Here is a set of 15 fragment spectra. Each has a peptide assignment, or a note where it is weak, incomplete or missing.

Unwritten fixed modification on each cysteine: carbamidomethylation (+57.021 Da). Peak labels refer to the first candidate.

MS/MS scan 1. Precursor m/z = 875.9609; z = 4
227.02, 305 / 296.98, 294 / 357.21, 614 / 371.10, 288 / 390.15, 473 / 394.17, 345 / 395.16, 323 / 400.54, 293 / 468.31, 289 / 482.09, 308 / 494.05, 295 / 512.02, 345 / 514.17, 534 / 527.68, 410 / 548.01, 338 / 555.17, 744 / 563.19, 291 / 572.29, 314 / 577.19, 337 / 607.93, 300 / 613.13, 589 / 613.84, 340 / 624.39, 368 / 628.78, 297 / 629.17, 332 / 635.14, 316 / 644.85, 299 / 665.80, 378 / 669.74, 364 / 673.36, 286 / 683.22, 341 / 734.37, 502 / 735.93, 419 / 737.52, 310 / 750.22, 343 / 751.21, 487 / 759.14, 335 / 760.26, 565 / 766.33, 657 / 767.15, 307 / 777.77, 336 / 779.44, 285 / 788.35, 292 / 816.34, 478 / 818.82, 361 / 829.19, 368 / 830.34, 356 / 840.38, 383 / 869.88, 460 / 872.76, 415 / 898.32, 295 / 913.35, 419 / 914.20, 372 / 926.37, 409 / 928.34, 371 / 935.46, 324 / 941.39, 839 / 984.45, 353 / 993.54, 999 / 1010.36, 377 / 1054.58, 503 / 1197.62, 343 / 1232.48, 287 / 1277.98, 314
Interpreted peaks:
941.39  b8
555.17  y5
357.21  y3
1054.58  b9
872.76  y16 2+
1010.36  y27 3+
1197.62  y11
683.22  y6
935.46  b16 2+
628.78  b11 2+
673.36  y12 2+
779.44  y7-NH3
Possible sequences:
  KSQEEPELINSMLQELTADFSNSLLKPTPLK | strong, 90%
Precursor mass error: +0.7 ppm; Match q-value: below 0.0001; Order not shown by the fragments: K1-E4, E5-L8, N10-S11, M12-E15, T17-D19, S21-L25, P27-T28, P29-K31

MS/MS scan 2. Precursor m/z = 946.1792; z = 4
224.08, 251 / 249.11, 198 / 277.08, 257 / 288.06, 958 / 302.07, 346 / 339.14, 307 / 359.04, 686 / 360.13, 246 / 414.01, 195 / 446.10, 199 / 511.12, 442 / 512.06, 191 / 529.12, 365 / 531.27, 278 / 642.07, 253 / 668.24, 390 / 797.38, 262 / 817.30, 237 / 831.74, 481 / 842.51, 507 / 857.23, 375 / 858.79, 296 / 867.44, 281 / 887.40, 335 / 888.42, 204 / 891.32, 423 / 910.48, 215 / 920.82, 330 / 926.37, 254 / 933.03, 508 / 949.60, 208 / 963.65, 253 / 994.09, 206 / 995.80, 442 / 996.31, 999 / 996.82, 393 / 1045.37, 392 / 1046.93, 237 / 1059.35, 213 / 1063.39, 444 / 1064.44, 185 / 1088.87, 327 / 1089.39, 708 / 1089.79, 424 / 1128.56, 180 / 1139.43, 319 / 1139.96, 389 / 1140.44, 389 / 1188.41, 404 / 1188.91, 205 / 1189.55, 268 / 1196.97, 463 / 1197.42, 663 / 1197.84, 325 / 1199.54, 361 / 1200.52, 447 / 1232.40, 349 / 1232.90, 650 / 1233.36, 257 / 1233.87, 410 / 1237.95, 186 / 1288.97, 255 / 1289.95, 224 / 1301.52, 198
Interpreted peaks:
996.31  y17 2+
288.06  y2
1089.39  y19 2+
359.04  b3
1197.42  y21 2+
1232.90  y22 2+
1200.52  y9
1063.39  y8
1045.37  y18 2+
668.24  y5
1139.96  y20 2+
529.12  b5-H2O
302.07  b2
887.40  b17-H2O 2+
858.79  y14 2+
531.27  y4
797.38  y6
1288.97  y23 2+
926.37  y7
446.10  b4
1301.52  b12-NH3
1064.44  y8 13C
Possible sequences:
  [Acetyl]-MQGSTIDTTNNLADTSVSSTSVEAEHHEEHQDLR | very strong, 99%
Precursor mass error: +2.8 ppm; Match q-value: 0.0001; Order not shown by the fragments: M1-Q2, T5-N11, S18-T20, S21-E25, Q31-D32, L33-R34

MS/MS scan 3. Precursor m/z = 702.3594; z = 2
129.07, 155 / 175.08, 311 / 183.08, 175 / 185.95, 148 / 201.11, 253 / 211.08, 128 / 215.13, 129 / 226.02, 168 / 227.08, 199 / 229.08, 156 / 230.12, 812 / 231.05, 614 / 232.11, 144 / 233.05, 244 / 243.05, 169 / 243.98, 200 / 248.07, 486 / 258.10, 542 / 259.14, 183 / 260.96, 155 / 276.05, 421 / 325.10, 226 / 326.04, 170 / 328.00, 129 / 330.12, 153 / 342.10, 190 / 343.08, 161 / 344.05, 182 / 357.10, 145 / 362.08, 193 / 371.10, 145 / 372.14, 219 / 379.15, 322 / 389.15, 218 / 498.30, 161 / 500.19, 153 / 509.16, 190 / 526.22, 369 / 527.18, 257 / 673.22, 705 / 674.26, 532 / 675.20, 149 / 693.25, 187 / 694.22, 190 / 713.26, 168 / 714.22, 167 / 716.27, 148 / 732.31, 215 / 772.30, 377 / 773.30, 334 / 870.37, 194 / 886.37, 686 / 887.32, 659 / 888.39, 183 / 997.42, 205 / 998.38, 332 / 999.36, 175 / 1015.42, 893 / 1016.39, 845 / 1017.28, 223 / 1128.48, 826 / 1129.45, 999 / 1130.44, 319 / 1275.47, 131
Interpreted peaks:
1015.42  y8
1128.48  y9
673.22  y5
886.37  y7
258.10  b2-H2O
248.07  a2
276.05  b2
772.30  y6
526.22  y4
379.15  y3
175.08  y1
372.14  b3-NH3
389.15  b3
997.42  y8-H2O or a8
362.08  y3-NH3
509.16  y4-NH3
693.25  prec-H2O 2+
713.26  b6-H2O
500.19  b4-H2O
371.10  b3-H2O
1275.47  y10
Possible sequences:
  QFIENVFFGFR | very strong, 98%
Precursor mass error: +0.6 ppm; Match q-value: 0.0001; Order not shown by the fragments: G9-F10

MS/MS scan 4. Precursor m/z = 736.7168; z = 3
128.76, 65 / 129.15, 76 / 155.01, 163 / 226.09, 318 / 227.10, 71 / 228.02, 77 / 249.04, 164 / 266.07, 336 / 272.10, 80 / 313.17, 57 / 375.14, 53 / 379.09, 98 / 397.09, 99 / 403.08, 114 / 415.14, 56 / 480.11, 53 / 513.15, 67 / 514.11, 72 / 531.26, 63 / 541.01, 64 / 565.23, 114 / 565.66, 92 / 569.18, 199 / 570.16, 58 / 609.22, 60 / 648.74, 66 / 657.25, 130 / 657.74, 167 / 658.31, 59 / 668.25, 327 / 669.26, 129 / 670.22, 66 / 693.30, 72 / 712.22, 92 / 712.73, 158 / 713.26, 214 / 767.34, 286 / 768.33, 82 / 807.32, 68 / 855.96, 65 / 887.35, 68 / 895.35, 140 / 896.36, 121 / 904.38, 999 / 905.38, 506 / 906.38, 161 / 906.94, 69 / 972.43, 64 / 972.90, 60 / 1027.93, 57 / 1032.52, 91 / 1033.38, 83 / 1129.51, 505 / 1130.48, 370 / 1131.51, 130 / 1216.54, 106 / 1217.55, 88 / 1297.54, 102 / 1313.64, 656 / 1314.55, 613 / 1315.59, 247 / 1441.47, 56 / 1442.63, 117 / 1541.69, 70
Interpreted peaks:
904.38  y8
1313.64  y12
1314.55  y12 13C
905.38  y8 13C
1129.51  y10
1130.48  y10 13C
266.07  b2
668.25  b6
767.34  b7
569.18  b5
657.74  y12 2+
249.04  b2-NH3
895.35  b8
669.26  b6 13C
565.23  y10 2+
1216.54  y11
397.09  b3
379.09  b3-H2O
712.22  y13-H2O 2+
1032.52  y9
1217.55  y11 13C
768.33  b7 13C
693.30  y6
906.94  y17 2+
807.32  y7
855.96  y16 2+
972.43  y18 2+
609.22  y11 2+
570.16  b5 13C
480.11  b4-H2O
Possible sequences:
  HQMTAVVQPSPKPNSGNFLR | very strong, 99%
Precursor mass error: +0.7 ppm; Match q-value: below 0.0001; Order not shown by the fragments: H1-Q2, S15-R20

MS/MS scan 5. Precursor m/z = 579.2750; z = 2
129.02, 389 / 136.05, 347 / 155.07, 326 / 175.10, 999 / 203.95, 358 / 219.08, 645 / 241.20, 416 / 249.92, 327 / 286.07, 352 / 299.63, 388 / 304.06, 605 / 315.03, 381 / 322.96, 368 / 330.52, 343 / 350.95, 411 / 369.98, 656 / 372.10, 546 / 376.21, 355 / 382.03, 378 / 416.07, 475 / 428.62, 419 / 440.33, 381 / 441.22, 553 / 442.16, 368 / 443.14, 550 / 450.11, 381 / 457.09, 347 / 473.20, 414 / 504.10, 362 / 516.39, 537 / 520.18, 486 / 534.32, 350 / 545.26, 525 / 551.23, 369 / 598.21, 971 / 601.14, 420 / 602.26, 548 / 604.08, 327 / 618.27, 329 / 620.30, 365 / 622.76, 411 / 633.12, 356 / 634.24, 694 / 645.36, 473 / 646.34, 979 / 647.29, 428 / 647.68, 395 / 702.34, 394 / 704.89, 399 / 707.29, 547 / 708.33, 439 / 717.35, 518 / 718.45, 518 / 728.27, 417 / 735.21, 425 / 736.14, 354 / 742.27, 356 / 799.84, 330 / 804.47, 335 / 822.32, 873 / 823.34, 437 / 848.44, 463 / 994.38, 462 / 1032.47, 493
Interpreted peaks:
175.10  y1
646.34  y5
441.22  b4
545.26  y4
717.35  y6
647.29  y5 13C
241.20  b2
742.27  b7
Possible sequences:
  [Gln->pyro-Glu]-QEEAATEQLR | very strong, 99%
Precursor mass error: -0.5 ppm; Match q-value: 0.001; Order not shown by the fragments: Q1-E2, E3-A4, Q8-L9

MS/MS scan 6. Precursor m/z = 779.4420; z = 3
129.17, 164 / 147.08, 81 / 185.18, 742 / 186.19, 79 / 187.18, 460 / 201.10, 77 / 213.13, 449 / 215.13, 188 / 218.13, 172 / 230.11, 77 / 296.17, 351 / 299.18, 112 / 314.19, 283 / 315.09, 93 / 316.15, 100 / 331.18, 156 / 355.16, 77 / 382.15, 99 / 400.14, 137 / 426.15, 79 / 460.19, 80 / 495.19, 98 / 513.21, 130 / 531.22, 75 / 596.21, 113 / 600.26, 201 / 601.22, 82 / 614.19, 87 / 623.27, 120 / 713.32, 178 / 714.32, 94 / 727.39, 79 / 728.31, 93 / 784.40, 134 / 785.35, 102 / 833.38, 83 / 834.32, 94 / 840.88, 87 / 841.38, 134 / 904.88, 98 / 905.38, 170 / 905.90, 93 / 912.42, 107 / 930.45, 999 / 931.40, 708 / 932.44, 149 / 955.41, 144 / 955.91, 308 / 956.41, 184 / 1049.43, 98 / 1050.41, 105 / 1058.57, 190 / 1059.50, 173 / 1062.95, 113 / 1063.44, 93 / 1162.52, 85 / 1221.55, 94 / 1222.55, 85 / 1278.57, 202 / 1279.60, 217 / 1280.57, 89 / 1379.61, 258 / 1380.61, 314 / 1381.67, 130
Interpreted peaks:
930.45  y8
185.18  a2
931.40  y8 13C
213.13  b2
296.17  b3-H2O
955.91  y18 2+
314.19  b3
1379.61  y12
1278.57  y11 or b13
1058.57  y9 or b11
218.13  y2
905.38  y17 2+
331.18  y3
841.38  y15 2+
623.27  y5
1062.95  y20 2+
912.42  y8-H2O
1221.55  y10
1222.55  y10 13C
833.38  y7
147.08  y1
460.19  y4
201.10  y2-NH3
Possible sequences:
  LVTITGASTITGYKPPIYEIAK | very strong, 99%
Precursor mass error: +0.1 ppm; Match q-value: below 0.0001; Order not shown by the fragments: L1-V2, G6-A7, S8-I10, T11-G12, Y13-K14, P16-I17

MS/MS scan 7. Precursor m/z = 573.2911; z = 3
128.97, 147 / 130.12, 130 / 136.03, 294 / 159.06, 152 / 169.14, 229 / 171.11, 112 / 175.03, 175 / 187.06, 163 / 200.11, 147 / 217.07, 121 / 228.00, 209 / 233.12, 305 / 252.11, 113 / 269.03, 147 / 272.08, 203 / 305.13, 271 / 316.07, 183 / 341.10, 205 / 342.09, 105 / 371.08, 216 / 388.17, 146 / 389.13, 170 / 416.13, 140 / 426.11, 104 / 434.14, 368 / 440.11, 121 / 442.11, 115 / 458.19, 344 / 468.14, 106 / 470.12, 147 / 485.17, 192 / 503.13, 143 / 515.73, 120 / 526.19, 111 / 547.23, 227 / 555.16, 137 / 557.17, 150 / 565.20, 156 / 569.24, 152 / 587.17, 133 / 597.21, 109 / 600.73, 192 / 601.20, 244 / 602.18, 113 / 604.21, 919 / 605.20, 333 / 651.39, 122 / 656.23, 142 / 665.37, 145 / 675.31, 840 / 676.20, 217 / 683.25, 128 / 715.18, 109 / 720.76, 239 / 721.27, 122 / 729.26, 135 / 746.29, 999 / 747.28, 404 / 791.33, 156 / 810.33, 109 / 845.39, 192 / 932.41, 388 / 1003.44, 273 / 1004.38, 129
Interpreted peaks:
746.29  y8
604.21  y6
675.31  y7
747.28  y8 13C
932.41  y10
434.14  y4
605.20  y6 13C
1003.44  y11
305.13  y3
547.23  y5
676.20  y7 13C
341.10  b4-H2O
272.08  b3
845.39  y9
470.12  b5-H2O
200.11  y2-H2O
416.13  y4-H2O
729.26  y8-NH3
587.17  b6
1004.38  y11 13C
715.18  b7
Possible sequences:
  GDVSEVQASVAAGIESAK | very strong, 99%
Precursor mass error: -0.9 ppm; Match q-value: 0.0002; Order not shown by the fragments: G1-V3, S4-V6, S16-K18

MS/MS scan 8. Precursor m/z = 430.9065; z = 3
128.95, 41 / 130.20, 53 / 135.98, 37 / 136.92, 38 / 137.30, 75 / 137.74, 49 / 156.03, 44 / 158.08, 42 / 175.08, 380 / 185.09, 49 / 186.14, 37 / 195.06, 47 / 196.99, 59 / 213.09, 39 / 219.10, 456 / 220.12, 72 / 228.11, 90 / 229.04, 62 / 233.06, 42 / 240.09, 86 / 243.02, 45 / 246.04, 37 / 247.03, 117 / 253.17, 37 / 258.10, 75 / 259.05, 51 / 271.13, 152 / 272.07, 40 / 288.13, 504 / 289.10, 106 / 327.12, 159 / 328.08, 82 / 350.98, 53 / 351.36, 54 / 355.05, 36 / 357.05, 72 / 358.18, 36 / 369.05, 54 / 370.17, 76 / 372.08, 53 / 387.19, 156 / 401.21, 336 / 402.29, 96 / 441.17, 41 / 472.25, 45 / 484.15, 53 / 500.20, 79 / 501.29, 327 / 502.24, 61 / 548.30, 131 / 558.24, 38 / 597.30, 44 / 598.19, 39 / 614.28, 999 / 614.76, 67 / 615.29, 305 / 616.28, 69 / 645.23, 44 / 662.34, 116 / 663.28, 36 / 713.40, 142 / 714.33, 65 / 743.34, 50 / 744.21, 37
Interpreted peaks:
288.13  y2
175.08  y1
401.21  y3
387.19  b3 or y6-H2O 2+
271.13  y2-NH3
548.30  y4
662.34  y5
402.29  y3 13C
240.09  b2-H2O
500.20  b4
258.10  b2
743.34  b6
158.08  y1-NH3
663.28  y5 13C
Possible sequences:
  KEELENFLLR | very strong, 99%
Precursor mass error: -0.2 ppm; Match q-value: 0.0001; Order not shown by the fragments: K1-E2, E3-L4

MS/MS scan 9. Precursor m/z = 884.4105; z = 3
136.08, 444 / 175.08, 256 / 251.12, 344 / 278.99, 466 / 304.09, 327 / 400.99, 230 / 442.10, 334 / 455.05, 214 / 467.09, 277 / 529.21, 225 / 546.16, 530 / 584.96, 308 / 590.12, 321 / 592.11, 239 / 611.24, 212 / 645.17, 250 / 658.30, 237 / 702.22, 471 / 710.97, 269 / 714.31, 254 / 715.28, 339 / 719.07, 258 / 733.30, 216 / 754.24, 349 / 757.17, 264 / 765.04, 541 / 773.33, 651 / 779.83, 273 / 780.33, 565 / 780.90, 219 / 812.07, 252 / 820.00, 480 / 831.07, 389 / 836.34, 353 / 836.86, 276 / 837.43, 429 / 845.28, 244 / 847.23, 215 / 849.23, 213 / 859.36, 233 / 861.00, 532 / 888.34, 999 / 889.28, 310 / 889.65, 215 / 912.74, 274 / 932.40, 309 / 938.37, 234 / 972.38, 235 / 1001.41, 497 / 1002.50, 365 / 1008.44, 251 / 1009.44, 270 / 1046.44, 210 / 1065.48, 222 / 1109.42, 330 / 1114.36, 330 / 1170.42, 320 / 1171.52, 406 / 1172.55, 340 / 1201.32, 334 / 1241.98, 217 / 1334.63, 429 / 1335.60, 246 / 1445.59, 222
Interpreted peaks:
888.34  y7
773.33  y6
546.16  y4
1001.41  y8
278.99  b2
136.08  immonium Y
1334.63  y11
1171.52  y10
1002.50  y8 13C
251.12  a2
1172.55  y10 13C
442.10  b3
1114.36  y9
304.09  y2
1170.42  b10-H2O
889.28  y7 13C
175.08  y1
645.17  y5
1335.60  y11 13C
529.21  y4-NH3
1445.59  y12-H2O
Possible sequences:
  DYYMSAEEAKEYGLIDQVIEER | very strong, 99%
Precursor mass error: -0.4 ppm; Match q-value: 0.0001; Order not shown by the fragments: D1-Y2, M4-E11, I19-E20

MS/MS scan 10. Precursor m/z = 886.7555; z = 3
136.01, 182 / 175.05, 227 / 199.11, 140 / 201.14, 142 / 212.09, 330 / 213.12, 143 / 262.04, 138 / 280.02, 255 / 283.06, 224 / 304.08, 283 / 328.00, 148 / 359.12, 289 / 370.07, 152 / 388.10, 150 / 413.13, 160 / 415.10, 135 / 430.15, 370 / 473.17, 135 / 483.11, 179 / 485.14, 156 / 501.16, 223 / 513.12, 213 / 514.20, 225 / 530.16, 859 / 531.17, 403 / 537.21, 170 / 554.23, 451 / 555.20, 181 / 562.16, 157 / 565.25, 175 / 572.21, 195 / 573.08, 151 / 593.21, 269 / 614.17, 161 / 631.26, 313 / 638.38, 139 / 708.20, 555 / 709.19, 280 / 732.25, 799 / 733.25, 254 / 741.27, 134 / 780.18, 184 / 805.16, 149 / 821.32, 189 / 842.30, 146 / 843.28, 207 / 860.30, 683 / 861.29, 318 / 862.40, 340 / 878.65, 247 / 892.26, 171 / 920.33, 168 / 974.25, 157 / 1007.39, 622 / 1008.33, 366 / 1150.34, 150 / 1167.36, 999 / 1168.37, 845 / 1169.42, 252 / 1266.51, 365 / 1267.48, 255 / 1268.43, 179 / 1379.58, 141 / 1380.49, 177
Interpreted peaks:
1167.36  y9
530.16  y4
1168.37  y9 13C
732.25  y6
860.30  y7
1007.39  y8
554.23  b6-H2O
531.17  y4 13C
1008.33  y8 13C
1266.51  y10
861.29  y7 13C
631.26  y5
304.08  y2
1267.48  y10 13C
733.25  y6 13C
175.05  y1
283.06  b3-H2O
501.16  b5
513.12  y4-NH3
843.28  y7-NH3
572.21  b6
136.01  immonium Y
483.11  b5-H2O
614.17  y5-NH3
370.07  b4-H2O
388.10  b4
842.30  y7-H2O
1379.58  y11
473.17  a5
415.10  y3-H2O
Possible sequences:
  ATQSLAPNFAYDLVCFQTTPEER | very strong, 99%
Precursor mass error: +0.6 ppm; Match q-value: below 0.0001; Order not shown by the fragments: A1-S4, P7-D12, P20-E21

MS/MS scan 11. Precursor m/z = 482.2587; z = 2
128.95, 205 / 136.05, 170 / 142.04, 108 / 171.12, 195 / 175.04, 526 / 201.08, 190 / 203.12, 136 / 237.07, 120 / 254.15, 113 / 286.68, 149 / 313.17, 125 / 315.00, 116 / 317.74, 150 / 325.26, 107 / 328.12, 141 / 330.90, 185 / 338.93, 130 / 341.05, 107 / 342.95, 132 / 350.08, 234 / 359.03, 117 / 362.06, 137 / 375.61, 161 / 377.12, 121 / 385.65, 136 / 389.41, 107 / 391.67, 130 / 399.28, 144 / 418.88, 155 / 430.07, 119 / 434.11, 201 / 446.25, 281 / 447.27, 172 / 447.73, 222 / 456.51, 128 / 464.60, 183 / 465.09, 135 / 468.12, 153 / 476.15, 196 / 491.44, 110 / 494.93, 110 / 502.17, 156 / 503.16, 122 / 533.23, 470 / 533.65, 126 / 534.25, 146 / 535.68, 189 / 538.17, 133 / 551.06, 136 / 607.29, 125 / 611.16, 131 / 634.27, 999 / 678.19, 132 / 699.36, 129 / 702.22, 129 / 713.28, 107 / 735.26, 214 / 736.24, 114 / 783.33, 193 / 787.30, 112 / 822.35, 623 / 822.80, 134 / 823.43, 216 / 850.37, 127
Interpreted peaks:
634.27  y6
822.35  y8
175.04  y1
533.23  y5
446.25  y4
735.26  y7
201.08  a2
317.74  y6 2+
736.24  y7 13C
142.04  b1
Possible sequences:
  [Acetyl]-VSTTSASLR | very strong, 99%
Precursor mass error: -0.4 ppm; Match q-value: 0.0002; Order not shown by the fragments: A6-L8

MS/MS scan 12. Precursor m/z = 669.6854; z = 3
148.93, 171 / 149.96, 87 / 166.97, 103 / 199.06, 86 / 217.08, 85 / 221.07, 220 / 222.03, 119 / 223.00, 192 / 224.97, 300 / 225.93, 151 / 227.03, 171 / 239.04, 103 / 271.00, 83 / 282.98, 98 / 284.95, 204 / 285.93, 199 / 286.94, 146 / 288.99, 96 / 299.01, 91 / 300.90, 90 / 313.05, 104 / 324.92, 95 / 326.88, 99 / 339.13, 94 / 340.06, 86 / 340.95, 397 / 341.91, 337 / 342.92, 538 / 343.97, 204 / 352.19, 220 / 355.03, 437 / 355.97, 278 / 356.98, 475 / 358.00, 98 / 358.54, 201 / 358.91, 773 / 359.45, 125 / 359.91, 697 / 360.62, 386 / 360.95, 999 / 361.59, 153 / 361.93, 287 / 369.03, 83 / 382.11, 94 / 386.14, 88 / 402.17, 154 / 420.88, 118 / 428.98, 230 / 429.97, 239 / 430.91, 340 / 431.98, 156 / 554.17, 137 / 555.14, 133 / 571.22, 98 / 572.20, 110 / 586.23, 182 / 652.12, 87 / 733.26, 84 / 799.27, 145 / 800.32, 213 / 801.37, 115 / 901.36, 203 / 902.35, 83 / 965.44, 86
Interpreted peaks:
586.23  y5
402.17  y3
554.17  b5-H2O
572.20  b5
288.99  y2
965.44  y8
733.26  y6
Possible sequences:
  QLSENPFLLTMM[Oxidation]AILNR | moderate, 75%
  QLSENPFLLTM[Oxidation]MAILNR | very weak, 15%

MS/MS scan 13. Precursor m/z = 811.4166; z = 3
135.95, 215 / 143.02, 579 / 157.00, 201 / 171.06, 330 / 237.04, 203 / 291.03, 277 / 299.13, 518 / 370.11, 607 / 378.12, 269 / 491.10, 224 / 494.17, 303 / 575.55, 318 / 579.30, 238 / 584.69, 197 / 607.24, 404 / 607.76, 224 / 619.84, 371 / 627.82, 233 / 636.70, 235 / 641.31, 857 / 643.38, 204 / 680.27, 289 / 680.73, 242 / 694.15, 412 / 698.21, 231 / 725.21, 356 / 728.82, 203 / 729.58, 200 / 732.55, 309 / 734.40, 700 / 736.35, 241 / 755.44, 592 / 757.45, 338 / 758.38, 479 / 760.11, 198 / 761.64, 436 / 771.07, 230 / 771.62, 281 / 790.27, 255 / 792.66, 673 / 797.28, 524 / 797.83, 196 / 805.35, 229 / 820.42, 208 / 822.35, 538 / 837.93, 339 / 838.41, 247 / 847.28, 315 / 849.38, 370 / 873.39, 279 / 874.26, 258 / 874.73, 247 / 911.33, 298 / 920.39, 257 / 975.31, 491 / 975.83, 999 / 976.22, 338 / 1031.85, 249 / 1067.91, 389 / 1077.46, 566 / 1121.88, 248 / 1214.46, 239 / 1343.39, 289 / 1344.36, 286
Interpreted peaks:
975.83  y19 2+
792.66  y23 3+
370.11  b4
143.02  a2
1077.46  y11
822.35  b16 2+ or b9-NH3
797.28  y15 2+
299.13  b3
1067.91  y21 2+
171.06  b2
847.28  y16 2+
911.33  y17 2+
291.03  y3
378.12  y4
790.27  y8
1031.85  y20 2+
838.41  y16-NH3 2+ or y16-H2O 2+
1214.46  y12
805.35  prec-H2O 3+
607.76  y12 2+
491.10  y5
728.82  y14 2+
Possible sequences:
  GLQALGAEVHIEHGMVNANISGSK | very strong, 99%
Precursor mass error: +0.1 ppm; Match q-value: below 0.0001; Order not shown by the fragments: G6-A7, I11-E12, G14-V16, N17-N19, G22-K24

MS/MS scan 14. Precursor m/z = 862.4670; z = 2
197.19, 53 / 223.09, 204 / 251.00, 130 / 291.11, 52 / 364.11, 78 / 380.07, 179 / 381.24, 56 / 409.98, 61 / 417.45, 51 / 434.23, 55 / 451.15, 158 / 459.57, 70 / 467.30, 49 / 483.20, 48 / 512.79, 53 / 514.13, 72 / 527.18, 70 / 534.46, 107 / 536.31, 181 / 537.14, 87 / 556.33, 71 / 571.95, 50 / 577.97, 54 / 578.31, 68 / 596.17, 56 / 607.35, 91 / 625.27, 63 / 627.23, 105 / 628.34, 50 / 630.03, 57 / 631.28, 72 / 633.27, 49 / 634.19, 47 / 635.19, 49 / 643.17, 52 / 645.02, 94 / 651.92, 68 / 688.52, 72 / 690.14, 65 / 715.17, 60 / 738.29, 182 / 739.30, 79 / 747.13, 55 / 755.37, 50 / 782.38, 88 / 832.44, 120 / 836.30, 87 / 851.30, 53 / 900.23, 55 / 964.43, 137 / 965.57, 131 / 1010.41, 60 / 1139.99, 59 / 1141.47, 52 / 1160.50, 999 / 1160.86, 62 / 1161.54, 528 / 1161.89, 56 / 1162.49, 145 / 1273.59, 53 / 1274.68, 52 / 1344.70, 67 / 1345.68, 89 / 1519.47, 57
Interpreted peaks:
1160.50  y10
223.09  a2
738.29  y6
536.31  y4
380.07  b3
451.15  b4
964.43  y8
251.00  b2
537.14  y4 13C
739.30  y6 13C
1344.70  y12
381.24  b3 13C
851.30  y7
1273.59  y11
1274.68  y11 13C
643.17  b6-H2O
Possible sequences:
  SYEALPVIISDFLTR | very strong, 99%
Precursor mass error: +0.1 ppm; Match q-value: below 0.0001; Order not shown by the fragments: S1-Y2, P6-V7, S10-D11, F12-R15

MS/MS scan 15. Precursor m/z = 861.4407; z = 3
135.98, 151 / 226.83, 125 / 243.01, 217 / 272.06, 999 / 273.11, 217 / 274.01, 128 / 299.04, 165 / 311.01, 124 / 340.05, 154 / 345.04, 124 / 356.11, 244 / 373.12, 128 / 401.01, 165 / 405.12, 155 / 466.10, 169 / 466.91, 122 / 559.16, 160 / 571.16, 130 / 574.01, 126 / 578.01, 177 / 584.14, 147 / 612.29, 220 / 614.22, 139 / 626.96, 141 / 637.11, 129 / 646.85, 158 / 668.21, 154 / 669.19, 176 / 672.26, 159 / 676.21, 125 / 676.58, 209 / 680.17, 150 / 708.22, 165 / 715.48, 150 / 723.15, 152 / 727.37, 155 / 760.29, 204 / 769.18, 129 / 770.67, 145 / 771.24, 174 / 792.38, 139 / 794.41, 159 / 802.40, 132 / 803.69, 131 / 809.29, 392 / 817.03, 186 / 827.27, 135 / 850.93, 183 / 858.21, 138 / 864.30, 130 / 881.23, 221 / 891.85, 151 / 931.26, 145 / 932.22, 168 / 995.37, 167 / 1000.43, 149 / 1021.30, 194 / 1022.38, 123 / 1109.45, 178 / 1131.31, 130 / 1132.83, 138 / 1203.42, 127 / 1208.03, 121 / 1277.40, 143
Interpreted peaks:
809.29  y7
356.11  b3
243.01  b2
760.29  y13 2+
995.37  y8
672.26  y6
794.41  b14 2+
405.12  y7 2+
668.21  y11 2+
373.12  y3
Possible sequences:
  LELFMDNLSPSNLLWHGEIPTR | strong, 90%
Precursor mass error: +0.1 ppm; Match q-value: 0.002; Order not shown by the fragments: L1-E2, F4-S9, P10-S11, N12-L14, G17-I19, P20-R22

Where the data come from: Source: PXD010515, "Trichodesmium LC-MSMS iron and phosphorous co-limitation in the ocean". Organism: Trichodesmium erythraeum IMS101. Recorded for this sample: strain: IMS101. The digestion used trypsin. Mass spectrometer used: Orbitrap Fusion. Fragments were measured at unit resolution, so match them within 0.5 m/z.